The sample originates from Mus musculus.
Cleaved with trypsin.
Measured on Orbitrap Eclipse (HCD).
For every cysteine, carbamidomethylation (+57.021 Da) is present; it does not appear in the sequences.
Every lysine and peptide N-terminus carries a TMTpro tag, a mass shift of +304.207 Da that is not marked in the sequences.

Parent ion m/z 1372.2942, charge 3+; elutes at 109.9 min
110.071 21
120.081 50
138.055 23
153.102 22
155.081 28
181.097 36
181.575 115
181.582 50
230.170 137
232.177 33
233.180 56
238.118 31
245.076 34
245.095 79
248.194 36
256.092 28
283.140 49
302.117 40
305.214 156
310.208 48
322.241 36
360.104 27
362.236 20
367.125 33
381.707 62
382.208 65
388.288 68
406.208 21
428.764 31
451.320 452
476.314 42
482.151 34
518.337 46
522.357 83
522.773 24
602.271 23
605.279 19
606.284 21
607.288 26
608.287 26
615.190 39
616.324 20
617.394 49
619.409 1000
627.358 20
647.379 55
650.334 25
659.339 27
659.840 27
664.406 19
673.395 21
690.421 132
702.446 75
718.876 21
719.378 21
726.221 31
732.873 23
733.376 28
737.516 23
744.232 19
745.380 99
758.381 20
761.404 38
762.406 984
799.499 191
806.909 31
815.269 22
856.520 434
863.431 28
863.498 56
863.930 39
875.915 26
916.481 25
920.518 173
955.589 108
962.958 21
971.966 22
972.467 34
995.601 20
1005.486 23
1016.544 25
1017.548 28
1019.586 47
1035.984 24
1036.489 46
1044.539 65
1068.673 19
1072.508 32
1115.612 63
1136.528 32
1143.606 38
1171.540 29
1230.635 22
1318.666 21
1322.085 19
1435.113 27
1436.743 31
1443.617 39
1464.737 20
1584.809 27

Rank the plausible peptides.
GREDPGQVSSFFNSEEAES(+79.97)GEDEDIVGPM(+15.99)PAK, fairly confident

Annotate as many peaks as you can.
immonium F at 120.081; int(PG) at 155.081; int(ED) at 245.076; int(PM(+15.99)) at 245.095; int(PGQ) at 283.140; int(GPM(+15.99)) at 302.117; whole tag at 305.214; y(3)++ at 310.208; int(DED) at 360.104; b(1)+ at 362.236; b(4)++ at 381.707; int(PGQV) at 382.208; y(1)+ at 451.320; b(2)+ at 518.337; y(2)+ at 522.357; b(7)++ at 522.773; y(3)+ at 619.409; b(3)+ at 647.379; b(10)-H2O++ at 650.334; b(10)++ at 659.339; b(10)++ 13C at 659.840; y(4)-CH4SO+ at 702.446; b(11)++ at 732.873; b(11)++ 13C at 733.376; b(4)-NH3+ at 745.380; b(4)+ at 762.406; y(5)-CH4SO+ at 799.499; y(6)-CH4SO+ at 856.520; b(13)++ at 863.431; y(5)+ at 863.498; b(13)++ 13C at 863.930; b(6)+ at 916.481; y(6)+ at 920.518; y(7)-CH4SO+ at 955.589; b(15)-NH3++ at 962.958; a(7)+ at 1016.544; a(7)+ 13C at 1017.548; y(7)+ at 1019.586; b(16)++ at 1035.984; b(16)++ 13C at 1036.489; b(7)+ at 1044.539; y(8)-CH4SO+ at 1068.673; a(8)+ at 1115.612; b(8)+ at 1143.606; b(9)+ at 1230.635; a(11)+ at 1436.743; b(11)+ at 1464.737

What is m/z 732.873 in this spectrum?
Peak m/z 732.873 -> b(11)++: the first 11 residues (GREDPGQVSSF), charge 2+.